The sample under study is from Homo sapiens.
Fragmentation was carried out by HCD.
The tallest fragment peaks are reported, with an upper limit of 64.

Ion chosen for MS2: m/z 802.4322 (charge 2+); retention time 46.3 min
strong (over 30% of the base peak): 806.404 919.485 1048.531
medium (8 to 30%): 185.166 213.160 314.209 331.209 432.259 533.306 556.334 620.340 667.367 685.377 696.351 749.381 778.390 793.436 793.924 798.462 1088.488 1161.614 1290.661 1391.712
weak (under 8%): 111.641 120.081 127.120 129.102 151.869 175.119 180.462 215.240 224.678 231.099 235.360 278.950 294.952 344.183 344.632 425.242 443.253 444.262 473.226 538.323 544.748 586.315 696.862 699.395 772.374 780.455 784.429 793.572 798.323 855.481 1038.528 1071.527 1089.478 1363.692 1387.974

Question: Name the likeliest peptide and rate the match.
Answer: VLTELELGESTTGVR (99%)

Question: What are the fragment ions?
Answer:
  806.404 y8
  1048.531 y10
  919.485 y9
  793.436 precursor-H2O 2+
  798.462 b7
  1161.614 y11
  620.340 y6
  749.381 y7
  685.377 b6
  1391.712 y13
  213.160 b2
  793.924 precursor-NH3 2+
  185.166 a2
  556.334 b5
  667.367 b6-H2O
  314.209 b3
  1290.661 y12
  331.209 y3
  696.351 y13 2+
  533.306 y5
  432.259 y4
  175.119 y1
  443.253 b4
  344.183 int LTE
  425.242 b4-H2O
  780.455 b7-H2O
  538.323 b5-H2O
  855.481 b8
  473.226 int TELE
  231.099 int TE